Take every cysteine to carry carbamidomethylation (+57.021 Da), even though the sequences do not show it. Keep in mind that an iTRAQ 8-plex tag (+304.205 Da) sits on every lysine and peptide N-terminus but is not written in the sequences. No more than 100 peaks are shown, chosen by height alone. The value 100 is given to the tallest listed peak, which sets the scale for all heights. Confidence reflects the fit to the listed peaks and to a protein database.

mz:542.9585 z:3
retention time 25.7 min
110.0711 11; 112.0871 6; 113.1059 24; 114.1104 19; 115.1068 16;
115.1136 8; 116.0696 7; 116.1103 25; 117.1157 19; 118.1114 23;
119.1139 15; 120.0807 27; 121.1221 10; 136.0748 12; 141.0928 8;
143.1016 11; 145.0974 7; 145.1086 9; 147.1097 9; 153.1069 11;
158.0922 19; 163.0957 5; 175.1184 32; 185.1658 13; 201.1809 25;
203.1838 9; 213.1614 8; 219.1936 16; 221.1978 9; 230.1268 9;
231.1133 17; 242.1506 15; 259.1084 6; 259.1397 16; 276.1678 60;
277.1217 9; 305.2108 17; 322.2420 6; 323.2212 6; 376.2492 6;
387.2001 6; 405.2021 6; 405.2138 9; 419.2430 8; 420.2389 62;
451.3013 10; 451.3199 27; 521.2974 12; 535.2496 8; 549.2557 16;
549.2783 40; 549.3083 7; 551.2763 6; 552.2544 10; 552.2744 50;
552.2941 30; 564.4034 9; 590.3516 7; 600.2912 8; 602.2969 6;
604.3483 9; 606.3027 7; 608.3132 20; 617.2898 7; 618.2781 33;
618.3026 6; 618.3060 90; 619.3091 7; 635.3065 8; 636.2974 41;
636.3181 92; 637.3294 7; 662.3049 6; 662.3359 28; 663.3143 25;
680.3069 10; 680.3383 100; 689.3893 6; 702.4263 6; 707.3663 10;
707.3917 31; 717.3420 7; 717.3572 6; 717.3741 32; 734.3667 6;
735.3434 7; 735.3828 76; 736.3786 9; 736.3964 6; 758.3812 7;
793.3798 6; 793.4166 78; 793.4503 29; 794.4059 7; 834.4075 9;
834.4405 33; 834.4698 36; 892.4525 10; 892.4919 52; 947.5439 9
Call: DESVVLQFETR [secure, 99%]
Modifications: only the fixed ones
Elemental formula: C64[13C]7H115N18[15N]O24
Share of listed intensity explained: 59%
Bond coverage: 10 of 10
Neutral mass: 1625.854 Da
Matched peaks:
ion	m/z
y1	175.1184
y2	276.1678
y3	405.2138
y4	552.2744
y5	680.3383
y6	793.4166
y7	892.4919
b1	420.2389
b2	549.2783
b3	636.3181
b4	735.3828
b5	834.4405
b6	947.5439
y1-NH3	158.0922
y2-NH3	259.1397
y3-H2O	387.2001
y4-NH3	535.2496
y5-H2O	662.3359
y5-NH3	663.3143
b3-H2O	618.3026
b4-H2O	717.3741
a2	521.2974
a3	608.3132
a4	707.3917
internal-VL-CO	185.1658
internal-VL	213.1614
internal-LQ	242.1506
R-NH3 immonium	112.0871
intact tag	305.2108
reporter	113.1059
reporter	114.1104
reporter	115.1068
reporter	115.1136
reporter	116.1103
reporter	117.1157
reporter	118.1114
reporter	119.1139
reporter	121.1221

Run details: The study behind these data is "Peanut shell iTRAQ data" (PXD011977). Organism: Arachis hypogaea. The proteins were cleaved with trypsin. The instrument in this experiment was TripleTOF 5600.